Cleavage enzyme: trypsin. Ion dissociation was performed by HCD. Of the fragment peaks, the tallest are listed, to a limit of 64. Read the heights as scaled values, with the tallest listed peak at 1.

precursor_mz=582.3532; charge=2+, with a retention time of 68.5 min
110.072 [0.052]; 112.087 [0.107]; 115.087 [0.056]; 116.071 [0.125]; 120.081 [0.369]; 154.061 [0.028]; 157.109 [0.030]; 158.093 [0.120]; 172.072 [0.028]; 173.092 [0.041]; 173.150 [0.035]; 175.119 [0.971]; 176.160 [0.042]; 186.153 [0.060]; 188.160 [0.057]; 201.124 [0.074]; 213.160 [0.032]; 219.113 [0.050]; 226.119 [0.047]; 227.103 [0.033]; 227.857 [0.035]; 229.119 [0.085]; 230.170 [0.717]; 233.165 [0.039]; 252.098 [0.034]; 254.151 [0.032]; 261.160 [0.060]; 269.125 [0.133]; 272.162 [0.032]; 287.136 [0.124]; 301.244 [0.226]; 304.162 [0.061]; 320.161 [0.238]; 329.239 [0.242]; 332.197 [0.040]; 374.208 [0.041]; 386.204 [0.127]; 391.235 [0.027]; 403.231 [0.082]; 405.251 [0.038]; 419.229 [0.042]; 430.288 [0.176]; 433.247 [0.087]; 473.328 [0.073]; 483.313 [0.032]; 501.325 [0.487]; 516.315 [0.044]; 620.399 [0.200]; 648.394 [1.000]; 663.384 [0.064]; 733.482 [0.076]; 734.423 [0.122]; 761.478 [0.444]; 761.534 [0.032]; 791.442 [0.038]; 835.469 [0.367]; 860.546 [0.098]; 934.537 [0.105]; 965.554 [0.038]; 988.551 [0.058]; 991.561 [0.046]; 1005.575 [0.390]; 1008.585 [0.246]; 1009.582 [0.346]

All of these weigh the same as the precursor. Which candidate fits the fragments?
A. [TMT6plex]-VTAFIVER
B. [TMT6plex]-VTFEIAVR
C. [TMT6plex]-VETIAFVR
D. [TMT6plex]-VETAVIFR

Chosen: A ([TMT6plex]-VTAFIVER).

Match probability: 99%
Ion assignments: {"immonium R-NH3": 112.087, "immonium F": 120.081, "y1-H2O": 157.109, "y1-NH3": 158.093, "int TA": 173.092, "y1": 175.119, "int VE-CO": 201.124, "int IV": 213.160, "int AF": 219.113, "int VE": 229.119, "whole tag": 230.170, "int FI-CO": 233.165, "int FI": 261.160, "y2-NH3": 287.136, "a1": 301.244, "y2": 304.162, "int TAF": 320.161, "b1": 329.239, "y5^2": 332.197, "y3-NH3": 386.204, "y3": 403.231, "b2": 430.288, "int TAFI": 433.247, "a3": 473.328, "b3-H2O": 483.313, "b3": 501.325, "y4": 516.315, "a4": 620.399, "b4": 648.394, "y5": 663.384, "a5": 733.482, "y6": 734.423, "b5": 761.478, "y7": 835.469, "b6": 860.546}